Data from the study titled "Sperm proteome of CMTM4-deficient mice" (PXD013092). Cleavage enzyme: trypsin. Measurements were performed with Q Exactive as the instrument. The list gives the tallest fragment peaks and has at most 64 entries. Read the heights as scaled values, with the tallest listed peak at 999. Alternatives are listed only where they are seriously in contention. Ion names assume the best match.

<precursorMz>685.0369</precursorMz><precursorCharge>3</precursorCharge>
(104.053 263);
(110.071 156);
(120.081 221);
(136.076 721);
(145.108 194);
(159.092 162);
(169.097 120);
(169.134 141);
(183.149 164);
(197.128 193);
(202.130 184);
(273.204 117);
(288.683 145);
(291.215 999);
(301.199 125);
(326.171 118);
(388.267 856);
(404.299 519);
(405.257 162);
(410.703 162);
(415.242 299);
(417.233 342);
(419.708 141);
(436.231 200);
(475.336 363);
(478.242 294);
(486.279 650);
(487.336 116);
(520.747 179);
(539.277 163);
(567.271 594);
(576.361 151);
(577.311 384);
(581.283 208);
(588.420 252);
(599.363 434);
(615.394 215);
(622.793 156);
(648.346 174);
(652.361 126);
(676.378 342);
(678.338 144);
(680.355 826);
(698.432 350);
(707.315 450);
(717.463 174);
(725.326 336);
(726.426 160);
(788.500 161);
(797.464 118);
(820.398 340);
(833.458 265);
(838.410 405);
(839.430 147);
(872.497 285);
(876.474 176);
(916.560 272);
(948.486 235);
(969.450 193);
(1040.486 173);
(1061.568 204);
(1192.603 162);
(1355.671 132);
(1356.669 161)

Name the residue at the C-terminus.
That is lysine (K).

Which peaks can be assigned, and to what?
y1 291.215; Imm-Y 136.076; b4 486.279; b5 599.363; b6 698.432; y6++ 417.233; b3 415.242; y6 833.458; Imm-M 104.053; y7 948.486; y8 1061.568; tag ion 145.108; b1 202.130; y9 1192.603; y10 iso1 1356.669; y3 576.361; y3++ 288.683; y10++ 678.338; y10 1355.671; b2 301.199; a2 273.204

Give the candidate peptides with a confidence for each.
[iTRAQ4plex]-GVNAIVYMIDAADREK[iTRAQ4plex]
Estimated confidence: near certain

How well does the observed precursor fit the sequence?
The error is -1.4 ppm relative to the theoretical m/z of 685.0379.

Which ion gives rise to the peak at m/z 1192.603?
It is y9 at m/z 1192.603: the last 9 residues (MIDAADREK), charge 1+.